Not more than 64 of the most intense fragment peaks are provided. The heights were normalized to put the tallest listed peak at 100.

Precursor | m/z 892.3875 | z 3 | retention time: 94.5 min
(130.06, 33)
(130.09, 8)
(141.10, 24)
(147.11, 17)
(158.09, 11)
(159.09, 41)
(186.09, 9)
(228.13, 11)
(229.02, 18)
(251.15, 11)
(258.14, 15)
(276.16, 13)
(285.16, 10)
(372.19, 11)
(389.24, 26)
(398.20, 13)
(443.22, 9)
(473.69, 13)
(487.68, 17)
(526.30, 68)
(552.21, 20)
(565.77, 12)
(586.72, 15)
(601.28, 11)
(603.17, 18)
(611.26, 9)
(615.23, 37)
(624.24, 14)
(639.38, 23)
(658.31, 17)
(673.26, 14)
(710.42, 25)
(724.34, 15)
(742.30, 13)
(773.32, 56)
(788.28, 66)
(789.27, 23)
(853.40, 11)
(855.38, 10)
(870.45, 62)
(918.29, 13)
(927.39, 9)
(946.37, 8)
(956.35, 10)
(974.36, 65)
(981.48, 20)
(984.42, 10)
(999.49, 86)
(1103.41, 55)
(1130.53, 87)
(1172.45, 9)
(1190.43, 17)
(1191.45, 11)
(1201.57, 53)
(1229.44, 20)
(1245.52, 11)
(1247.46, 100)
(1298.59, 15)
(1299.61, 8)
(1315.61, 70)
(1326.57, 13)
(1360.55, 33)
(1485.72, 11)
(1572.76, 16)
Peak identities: 1247.46 is b10+ | 1130.53 is y9+ | 999.49 is y8+ | 1315.61 is y11+ | 526.30 is y4+ | 788.28 is b6+ | 974.36 is b7+ | 870.45 is y7+ | 773.32 is b13++ | 1103.41 is b8+ | 1201.57 is y10+ | 159.09 is imm W | 615.23 is b10-H2O++ | 1360.55 is b11+ | 389.24 is y3+ | 710.42 is y6+ | 639.38 is y5+ | 552.21 is b8++ | 1229.44 is b10-H2O+ | 981.48 is y8-H2O+ | 603.17 is int. PDC(cam)DD | 1190.43 is b9+ | 147.11 is y1+ | 658.31 is y11++ | 487.68 is b7++ | 1572.76 is y14+ | 258.14 is y2-H2O+ | 1298.59 is y11-NH3+ | 586.72 is b9-H2O++ | 624.24 is b10++ | 673.26 is b5+ | 276.16 is y2+ | 398.20 is b3+ | 565.77 is y9++ | 601.28 is y10++ | 158.09 is int. NA-CO | 1245.52 is y21++ | 228.13 is int. LN | 1485.72 is y13+ | 372.19 is int. SGLN | 251.15 is int. LH | 285.16 is int. GLN | 956.35 is b7-H2O+ | 186.09 is int. NA | 130.09 is y1-NH3+ | 946.37 is a7+
Sequence: (cam)-KPDC(cam)DDWESGLNAMEC(cam)ALHLEK (70%) / K(cam)PDC(cam)DDWESGLNAMEC(cam)ALHLEK (15%)
These differ only in where the modification sits.
Protein match: Ferritin heavy chain (FTH1, P02794); Residues: 88-109

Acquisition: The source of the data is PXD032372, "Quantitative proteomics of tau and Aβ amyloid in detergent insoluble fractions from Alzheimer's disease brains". The sample derives from Homo sapiens. The sample: material: frontal cortex; clinical group: Alzheimer's disease. Digestion enzyme: trypsin. Instrument: Orbitrap Eclipse (fragmentation by HCD).